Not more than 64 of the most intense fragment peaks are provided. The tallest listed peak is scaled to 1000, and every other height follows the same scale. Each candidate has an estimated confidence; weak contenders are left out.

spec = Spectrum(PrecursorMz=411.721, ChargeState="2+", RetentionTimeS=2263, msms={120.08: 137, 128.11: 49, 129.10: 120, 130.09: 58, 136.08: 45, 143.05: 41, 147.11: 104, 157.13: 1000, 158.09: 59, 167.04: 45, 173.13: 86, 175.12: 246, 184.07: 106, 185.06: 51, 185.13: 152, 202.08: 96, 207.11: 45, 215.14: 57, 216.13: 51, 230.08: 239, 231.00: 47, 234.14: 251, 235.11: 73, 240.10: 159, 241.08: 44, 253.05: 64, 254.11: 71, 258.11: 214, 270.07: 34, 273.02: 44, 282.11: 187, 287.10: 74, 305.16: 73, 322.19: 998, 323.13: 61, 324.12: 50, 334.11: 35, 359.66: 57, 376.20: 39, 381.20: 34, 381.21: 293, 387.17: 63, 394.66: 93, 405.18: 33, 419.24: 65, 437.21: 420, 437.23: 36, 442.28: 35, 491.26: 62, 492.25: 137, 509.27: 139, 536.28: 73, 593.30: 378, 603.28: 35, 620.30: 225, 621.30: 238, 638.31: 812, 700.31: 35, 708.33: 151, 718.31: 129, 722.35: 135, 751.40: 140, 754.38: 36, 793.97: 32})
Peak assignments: 147.11 is y1 +K | 234.14 is y2 +S | 381.21 is y3 +F | 509.27 is y4 +Q | 638.31 is y5 +E | 751.40 is y6 +L | 376.20 is y6++ | 185.13 is b2 +AL | 129.10 is y1-H2O | 130.09 is y1-NH3 | 216.13 is y2-H2O | 491.26 is y4-H2O | 492.25 is y4-NH3 | 620.30 is y5-H2O | 157.13 is a2 | 387.17 is int. EQF-H2O | 405.18 is int. EQF | 120.08 is Imm-F
Putative peptide: ALEQFSK - 0.99
Modified residues: none | Intensity explained: 42% | Bonds covered: 6 of 6 | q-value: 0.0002 | Observed mass: 821.427 Da | Stretches of unproven order: none
Further peaks fit a co-eluting peptide: NDGVDFR [z=2] - 175.12 is y1 | 230.08 is b2 | 287.10 is b3 | 322.19 is y2 | 437.21 is y3 | 536.28 is y4 | 593.30 is y5 | 708.33 is y6

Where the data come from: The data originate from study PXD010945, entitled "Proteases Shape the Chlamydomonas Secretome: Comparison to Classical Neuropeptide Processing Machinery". Origin (species): Chlamydomonas reinhardtii. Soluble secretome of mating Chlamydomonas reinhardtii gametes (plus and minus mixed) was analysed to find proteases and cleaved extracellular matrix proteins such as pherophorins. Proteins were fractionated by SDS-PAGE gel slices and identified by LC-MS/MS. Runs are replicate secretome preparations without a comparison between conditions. Digestion of the proteins employed trypsin. What were the spectra measured on? Orbitrap Fusion.